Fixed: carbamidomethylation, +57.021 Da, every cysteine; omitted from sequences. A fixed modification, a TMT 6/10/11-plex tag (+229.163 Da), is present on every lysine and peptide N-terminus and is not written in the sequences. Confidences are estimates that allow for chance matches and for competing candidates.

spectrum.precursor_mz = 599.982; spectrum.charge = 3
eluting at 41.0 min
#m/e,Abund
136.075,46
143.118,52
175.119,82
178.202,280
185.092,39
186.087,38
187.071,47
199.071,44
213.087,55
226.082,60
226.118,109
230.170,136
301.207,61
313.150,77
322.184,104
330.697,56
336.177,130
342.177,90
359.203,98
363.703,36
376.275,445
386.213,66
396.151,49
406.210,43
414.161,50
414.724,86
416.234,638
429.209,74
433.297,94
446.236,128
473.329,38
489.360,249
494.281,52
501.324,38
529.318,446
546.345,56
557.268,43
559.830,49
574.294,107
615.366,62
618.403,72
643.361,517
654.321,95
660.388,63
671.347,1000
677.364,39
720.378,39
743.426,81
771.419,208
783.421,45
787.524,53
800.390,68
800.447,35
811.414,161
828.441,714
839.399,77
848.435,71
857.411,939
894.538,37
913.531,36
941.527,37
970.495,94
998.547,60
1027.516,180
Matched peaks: 175.119 = y1+ +R, 359.203 = y3+ +PS, 446.236 = y4+ +S, 574.294 = y5+ +Q, 671.347 = y6+ +P, 336.177 = y6++, 800.390 = y7+ +E, 857.411 = y8+ +G, 429.209 = y8++, 970.495 = y9+ +I, 1027.516 = y10+ +G, 301.207 = b1+ +A, 416.234 = b2+ +D, 529.318 = b3+ +L, 643.361 = b4+ +N, 771.419 = b5+ +Q, 828.441 = b6+ +G, 941.527 = b7+ +I, 998.547 = b8+ +G, 342.177 = y3-NH3+, 557.268 = y5-NH3+, 654.321 = y6-NH3+, 839.399 = y8-H2O+, 811.414 = b6-NH3+, 501.324 = a3+, 615.366 = a4+, 743.426 = a5+, 800.447 = a6+, 913.531 = a7+, 185.092 = internal SP, 186.087 = internal QG, 187.071 = internal GE, 226.118 = internal PQ, 313.150 = internal PQS, 230.170 = cleaved tag
Call: ADLNQGIGEPQSPSR (near certain)
PTMs: only the fixed ones
Calculated mass: 1796.9220 Da
Intensity explained: 74%
Backbone bonds with an ion: 13 of 14
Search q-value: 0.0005

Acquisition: Sampled organism(s): Mus musculus. Sample conditions: run type: fraction series; material: liver; genotype: Hlcs floxed; time: 24 h fasted; tmt mix: eGFP-injected control and iCre-injected Hlcs liver knockout; fraction: 22. The proteins were cleaved with trypsin. Precursors were fragmented using HCD; instrument: Orbitrap Fusion Lumos.